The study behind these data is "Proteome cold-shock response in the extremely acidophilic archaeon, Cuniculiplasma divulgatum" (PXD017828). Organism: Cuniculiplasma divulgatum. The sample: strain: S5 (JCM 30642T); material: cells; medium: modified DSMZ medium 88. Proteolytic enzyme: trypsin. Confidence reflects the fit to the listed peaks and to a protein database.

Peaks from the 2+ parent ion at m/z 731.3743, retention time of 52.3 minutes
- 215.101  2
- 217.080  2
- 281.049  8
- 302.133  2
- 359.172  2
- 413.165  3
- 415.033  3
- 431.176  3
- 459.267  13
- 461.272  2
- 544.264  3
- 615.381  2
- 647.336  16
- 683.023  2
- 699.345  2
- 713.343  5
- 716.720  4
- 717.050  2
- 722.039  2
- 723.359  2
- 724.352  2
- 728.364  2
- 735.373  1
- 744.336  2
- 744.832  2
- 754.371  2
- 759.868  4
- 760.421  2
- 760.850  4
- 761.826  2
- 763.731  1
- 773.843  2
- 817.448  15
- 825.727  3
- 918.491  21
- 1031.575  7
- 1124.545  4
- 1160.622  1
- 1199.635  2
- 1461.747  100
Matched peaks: 461.272: y5, 647.336: y7 +GE, 760.421: y8 +I, 817.448: y9 +G, 918.491: y10 +T, 1031.575: y11 +L, 1160.622: y12 +E, 215.101: b2 +DV, 302.133: b3 +S, 431.176: b4 +E, 544.264: b5 +L, 413.165: b4-H2O, 1461.747: precursor
Best candidate: DVSELTGIGEGSVAK
ID confidence: 0.99
Modifications: none
Calculated monoisotopic mass: 1460.7359 Da
Residues the ladder does not order: D1-V2, G9-E10, G11-K15